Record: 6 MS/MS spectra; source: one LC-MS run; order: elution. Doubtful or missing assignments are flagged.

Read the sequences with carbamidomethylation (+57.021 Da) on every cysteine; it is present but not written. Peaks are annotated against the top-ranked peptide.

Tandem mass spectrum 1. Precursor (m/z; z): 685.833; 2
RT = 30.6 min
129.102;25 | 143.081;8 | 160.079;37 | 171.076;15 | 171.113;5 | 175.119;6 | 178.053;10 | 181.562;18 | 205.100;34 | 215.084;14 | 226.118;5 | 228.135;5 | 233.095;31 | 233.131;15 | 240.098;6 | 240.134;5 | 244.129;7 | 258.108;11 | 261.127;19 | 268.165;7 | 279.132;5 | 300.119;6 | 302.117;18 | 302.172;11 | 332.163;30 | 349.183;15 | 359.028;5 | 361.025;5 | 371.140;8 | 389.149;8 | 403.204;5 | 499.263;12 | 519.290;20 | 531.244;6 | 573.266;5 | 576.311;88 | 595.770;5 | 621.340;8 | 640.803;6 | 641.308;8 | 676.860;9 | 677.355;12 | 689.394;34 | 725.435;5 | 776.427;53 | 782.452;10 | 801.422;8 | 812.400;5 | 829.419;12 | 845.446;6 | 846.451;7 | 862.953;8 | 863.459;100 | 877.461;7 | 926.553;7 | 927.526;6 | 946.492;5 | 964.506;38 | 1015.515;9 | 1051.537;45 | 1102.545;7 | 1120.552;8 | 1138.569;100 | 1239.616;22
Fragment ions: 175.119 is y1+, 349.183 is y3+, 519.290 is y5+, 576.311 is y6+, 689.394 is y7+, 776.427 is y8+, 863.459 is y9+, 964.506 is y10+, 1051.537 is y11+, 1138.569 is y12+, 1239.616 is y13+, 233.095 is b2+, 845.446 is y9-H2O+, 946.492 is y10-H2O+, 1120.552 is y12-H2O+, 215.084 is b2-H2O+, 302.117 is b3-H2O+, 389.149 is b4-H2O+, 205.100 is a2+, 171.113 is internal IG, 228.135 is internal IGG
Rank 1: MTSSTSSIGGISSR - almost certain, 99%

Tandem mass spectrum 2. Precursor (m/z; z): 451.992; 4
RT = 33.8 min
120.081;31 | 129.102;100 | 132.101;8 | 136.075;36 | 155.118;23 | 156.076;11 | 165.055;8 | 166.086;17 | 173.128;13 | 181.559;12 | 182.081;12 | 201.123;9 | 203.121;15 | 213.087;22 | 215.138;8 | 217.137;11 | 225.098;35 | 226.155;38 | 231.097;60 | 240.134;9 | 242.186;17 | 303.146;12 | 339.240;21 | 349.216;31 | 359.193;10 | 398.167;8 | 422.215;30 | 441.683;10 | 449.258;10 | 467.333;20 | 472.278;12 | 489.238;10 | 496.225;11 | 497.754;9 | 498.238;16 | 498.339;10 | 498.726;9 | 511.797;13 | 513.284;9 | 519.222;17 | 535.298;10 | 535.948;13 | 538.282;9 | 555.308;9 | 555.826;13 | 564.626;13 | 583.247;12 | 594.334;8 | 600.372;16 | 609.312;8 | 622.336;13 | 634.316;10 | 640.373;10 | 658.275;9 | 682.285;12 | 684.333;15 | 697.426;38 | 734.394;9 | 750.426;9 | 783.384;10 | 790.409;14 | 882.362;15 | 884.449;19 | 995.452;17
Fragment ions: 231.097 is y2+, 359.193 is y3+, 472.278 is y4+, 600.372 is y5+, 697.426 is y6+, 349.216 is y6++, 511.797 is y9++, 734.394 is y13++, 564.626 is y15+++, 201.123 is b2+, 995.452 is b9+, 213.087 is y2-H2O+, 173.128 is a2+, 339.240 is internal LPK, 467.333 is internal PKLK
Rank 1: LSHKDDSPDLPKLKPD - almost certain, 99%

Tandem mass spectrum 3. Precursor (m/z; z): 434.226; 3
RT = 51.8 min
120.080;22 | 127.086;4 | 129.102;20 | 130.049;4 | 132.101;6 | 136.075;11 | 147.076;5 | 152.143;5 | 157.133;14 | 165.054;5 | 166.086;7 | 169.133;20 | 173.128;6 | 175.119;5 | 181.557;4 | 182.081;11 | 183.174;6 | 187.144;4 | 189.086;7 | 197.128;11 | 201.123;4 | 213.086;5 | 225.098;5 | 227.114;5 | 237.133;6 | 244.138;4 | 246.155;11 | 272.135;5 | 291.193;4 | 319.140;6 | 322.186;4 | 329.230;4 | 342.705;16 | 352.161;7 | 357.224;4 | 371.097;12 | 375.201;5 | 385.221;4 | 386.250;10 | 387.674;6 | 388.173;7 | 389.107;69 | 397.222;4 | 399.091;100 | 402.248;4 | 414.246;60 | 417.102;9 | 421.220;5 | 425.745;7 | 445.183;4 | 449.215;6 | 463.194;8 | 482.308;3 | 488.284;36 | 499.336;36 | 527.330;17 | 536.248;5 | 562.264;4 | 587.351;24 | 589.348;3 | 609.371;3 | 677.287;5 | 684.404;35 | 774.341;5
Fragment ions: 182.081 is y1+, 463.194 is y4+, 562.264 is y5+, 677.287 is y6+, 774.341 is y7+, 387.674 is y7++, 244.138 is b2+, 357.224 is b3+, 414.246 is b4+, 527.330 is b5+, 445.183 is y4-H2O+, 227.114 is b2-NH3+, 397.222 is b4-NH3+, 329.230 is a3+, 386.250 is a4+, 499.336 is a5+, 136.075 is imm(Y)
Rank 1: RSIGLPDVHSGY - almost certain, 99%

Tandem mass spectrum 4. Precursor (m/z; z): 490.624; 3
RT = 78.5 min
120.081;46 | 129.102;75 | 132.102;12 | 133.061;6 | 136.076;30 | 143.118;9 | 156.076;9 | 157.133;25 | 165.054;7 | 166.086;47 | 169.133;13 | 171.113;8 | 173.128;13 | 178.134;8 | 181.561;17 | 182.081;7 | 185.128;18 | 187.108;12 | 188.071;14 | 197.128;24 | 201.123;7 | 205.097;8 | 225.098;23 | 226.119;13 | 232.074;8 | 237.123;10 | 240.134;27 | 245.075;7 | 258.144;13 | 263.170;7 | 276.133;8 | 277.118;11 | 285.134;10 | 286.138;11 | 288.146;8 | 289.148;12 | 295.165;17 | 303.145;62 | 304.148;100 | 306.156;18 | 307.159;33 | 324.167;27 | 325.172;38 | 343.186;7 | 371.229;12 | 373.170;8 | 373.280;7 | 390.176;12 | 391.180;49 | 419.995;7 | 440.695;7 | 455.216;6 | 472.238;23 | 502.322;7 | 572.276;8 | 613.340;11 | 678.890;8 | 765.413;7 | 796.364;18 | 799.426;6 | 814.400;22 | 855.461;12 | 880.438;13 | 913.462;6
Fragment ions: 132.102 is y1+, 373.280 is y3+, 502.322 is y4+, 678.890 is y12++, 185.128 is b2+, 855.461 is b8+, 613.340 is b11++, 157.133 is a2+
Rank 1: IAVKQADEIEKIL - highly likely, 90%

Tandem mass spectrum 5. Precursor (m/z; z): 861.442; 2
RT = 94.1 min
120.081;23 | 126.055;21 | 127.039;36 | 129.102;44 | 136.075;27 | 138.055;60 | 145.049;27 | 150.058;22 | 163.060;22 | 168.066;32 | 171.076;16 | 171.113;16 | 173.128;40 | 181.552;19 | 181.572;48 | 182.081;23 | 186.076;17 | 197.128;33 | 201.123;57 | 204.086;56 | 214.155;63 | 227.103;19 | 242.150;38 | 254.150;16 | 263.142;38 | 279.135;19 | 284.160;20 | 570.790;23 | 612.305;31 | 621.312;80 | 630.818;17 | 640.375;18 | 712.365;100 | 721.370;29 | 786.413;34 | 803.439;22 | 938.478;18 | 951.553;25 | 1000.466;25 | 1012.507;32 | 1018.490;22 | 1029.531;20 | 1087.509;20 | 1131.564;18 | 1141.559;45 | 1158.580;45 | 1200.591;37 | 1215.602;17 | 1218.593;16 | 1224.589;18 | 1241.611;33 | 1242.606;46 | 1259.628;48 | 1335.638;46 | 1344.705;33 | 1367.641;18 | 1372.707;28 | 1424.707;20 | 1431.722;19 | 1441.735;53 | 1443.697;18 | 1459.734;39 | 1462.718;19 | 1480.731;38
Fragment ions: 150.058 is y1+, 263.142 is y2+, 1367.641 is y11+, 1480.731 is y12+, 242.150 is b2+, 640.375 is b5+, 803.439 is b6+, 1029.531 is b8+, 1158.580 is b9+, 1259.628 is b10+, 1372.707 is b11+, 1459.734 is b12+, 1462.718 is y12-H2O+, 786.413 is b6-NH3+, 1012.507 is b8-NH3+, 1141.559 is b9-NH3+, 570.790 is b9-H2O++, 1241.611 is b10-H2O+, 1242.606 is b10-NH3+, 621.312 is b10-H2O++, 1441.735 is b12-H2O+, 721.370 is b12-H2O++, 214.155 is a2+, 1344.705 is a11+, 173.128 is internal LS-CO, 201.123 is internal LS, 227.103 is internal PE, 136.075 is imm(Y)
Rank 1: QIIERYPEETLSLM - almost certain, 99%

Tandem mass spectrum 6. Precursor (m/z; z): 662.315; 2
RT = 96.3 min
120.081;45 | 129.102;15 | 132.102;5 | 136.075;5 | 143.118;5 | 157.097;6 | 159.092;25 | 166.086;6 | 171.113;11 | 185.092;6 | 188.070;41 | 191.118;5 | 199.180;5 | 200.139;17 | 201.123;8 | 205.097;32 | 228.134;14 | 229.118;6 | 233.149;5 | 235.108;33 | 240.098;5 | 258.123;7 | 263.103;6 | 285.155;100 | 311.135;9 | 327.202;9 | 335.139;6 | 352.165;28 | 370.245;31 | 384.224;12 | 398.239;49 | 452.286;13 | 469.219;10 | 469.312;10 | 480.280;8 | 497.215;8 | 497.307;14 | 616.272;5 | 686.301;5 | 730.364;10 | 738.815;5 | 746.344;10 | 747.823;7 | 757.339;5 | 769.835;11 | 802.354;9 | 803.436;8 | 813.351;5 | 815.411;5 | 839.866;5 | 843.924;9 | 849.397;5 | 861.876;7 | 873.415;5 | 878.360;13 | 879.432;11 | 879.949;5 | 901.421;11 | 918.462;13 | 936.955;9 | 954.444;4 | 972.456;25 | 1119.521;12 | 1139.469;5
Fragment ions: 205.097 is y1+, 352.165 is y2+, 802.354 is b8+, 901.421 is b9+, 972.456 is b10+, 1119.521 is b11+, 954.444 is b10-H2O+, 228.134 is internal GVA, 120.081 is imm(F), 159.092 is imm(W)
Rank 1: SKN[+0.9840]GEDLGVAFW - more likely than not, 70%; or another sequence or form - less likely, 30%

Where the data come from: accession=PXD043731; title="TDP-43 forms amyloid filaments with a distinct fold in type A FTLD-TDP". Taxon: Homo sapiens. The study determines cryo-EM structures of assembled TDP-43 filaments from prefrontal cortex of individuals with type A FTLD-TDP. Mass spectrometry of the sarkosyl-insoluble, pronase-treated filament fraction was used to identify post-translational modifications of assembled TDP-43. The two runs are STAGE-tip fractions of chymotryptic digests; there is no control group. Sarkosyl-insoluble, pronase-treated TDP-43 filaments dissolved in HFIP, reduced, alkylated, chymotrypsin-digested, STAGE-tip fractionated; nanoLC C18 (HSS T3) on Orbitrap Eclipse, DDA HCD MS2. Digest: chymotrypsin. Fragmentation: HCD; instrument: Orbitrap Eclipse.